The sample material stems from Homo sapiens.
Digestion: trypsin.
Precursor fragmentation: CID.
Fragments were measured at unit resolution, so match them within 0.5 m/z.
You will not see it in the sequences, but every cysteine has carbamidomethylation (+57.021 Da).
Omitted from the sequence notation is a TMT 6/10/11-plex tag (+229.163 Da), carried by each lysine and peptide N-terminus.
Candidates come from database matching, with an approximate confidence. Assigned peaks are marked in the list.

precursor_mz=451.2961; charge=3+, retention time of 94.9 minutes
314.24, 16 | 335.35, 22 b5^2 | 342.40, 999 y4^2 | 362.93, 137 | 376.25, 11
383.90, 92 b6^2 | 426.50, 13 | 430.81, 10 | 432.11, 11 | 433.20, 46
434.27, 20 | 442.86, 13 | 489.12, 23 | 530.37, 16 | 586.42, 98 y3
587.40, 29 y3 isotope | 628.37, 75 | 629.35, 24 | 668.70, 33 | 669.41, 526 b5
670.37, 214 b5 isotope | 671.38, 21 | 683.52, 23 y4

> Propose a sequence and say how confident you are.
{"AVTPAPPIK": 0.99}